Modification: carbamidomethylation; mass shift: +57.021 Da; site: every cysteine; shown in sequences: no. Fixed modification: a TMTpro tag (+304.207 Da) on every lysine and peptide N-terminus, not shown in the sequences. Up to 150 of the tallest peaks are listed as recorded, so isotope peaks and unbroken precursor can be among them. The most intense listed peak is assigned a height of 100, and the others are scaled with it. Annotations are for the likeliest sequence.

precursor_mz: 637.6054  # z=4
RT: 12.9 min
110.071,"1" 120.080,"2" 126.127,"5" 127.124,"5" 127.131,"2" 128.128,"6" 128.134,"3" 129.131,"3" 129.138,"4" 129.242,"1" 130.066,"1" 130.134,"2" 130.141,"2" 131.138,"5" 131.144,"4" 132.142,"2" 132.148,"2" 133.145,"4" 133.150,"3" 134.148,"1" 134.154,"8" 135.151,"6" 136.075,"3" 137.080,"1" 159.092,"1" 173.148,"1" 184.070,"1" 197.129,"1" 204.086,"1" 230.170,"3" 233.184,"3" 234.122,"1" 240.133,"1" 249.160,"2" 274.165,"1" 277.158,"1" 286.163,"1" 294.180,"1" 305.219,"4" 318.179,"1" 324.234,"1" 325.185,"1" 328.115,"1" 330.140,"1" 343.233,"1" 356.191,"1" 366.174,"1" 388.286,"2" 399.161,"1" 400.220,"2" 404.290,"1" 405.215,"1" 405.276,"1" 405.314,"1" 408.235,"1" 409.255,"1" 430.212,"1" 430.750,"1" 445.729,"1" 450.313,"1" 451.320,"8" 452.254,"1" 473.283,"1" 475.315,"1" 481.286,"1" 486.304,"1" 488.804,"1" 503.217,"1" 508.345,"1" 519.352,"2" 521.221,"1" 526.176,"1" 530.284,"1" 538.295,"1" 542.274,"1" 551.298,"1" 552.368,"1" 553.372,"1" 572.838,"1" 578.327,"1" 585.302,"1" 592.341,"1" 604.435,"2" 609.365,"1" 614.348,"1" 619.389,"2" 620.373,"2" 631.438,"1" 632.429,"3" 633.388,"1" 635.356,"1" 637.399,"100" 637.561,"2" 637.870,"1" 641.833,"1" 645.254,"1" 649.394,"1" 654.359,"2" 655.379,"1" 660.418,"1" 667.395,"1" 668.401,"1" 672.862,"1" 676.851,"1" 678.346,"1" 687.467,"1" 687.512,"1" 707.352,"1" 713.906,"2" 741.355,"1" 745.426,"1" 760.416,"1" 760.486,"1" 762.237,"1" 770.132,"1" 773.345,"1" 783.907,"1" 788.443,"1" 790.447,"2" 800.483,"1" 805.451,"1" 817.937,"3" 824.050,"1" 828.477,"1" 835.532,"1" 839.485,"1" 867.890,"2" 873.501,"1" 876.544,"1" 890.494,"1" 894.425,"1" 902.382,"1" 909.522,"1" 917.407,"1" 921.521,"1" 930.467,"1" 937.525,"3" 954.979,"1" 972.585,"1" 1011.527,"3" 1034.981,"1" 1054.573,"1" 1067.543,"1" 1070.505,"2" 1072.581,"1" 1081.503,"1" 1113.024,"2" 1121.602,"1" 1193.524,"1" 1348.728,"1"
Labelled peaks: 126.13 -> reporter ion, 127.12 -> reporter ion, 127.13 -> reporter ion, 128.13 -> reporter ion, 128.13 -> reporter ion, 129.13 -> reporter ion, 129.14 -> reporter ion, 130.13 -> reporter ion, 130.14 -> reporter ion, 131.14 -> reporter ion, 131.14 -> reporter ion, 132.14 -> reporter ion, 132.15 -> reporter ion, 133.15 -> reporter ion, 133.15 -> reporter ion, 134.15 -> reporter ion, 134.15 -> reporter ion, 135.15 -> reporter ion, 136.08 -> imm Y, 137.08 -> imm Y isotope, 330.14 -> int QGSG, 405.22 -> int AGIY, 451.32 -> y1, 519.35 -> b2, 521.22 -> int YLED, 552.37 -> y2, 553.37 -> y2 isotope, 604.44 -> a3, 632.43 -> b3, 667.40 -> y3, 668.40 -> y3 isotope, 713.91 -> y10 2+, 760.49 -> b4, 800.48 -> b5-NH3, 909.52 -> y5, 1054.57 -> y6-H2O, 1072.58 -> y6, 1121.60 -> b8
What it could be:
1) TLLQGSGCLAGIYLEDTK [strong]
Mods: only the fixed ones
Chemical formula: C100[13C]14H189N23[15N]4O35S
Error: +0.5 ppm
Source protein: Plectin (PLEC, Q15149)
Protein positions: 3486-3503
Taxon: Homo sapiens
Order taken from the database: T1-L2, G5-C8, L9-I12, L14-E15

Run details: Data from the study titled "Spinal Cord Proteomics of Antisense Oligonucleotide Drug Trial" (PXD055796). This one is from Homo sapiens. Sample details: run type: fraction series; material: spinal cord tissue; extract: high-pH reversed-phase peptide fraction; fraction: 05. The digesting enzyme was trypsin. MS2 spectra: HCD, acquired on Orbitrap Astral.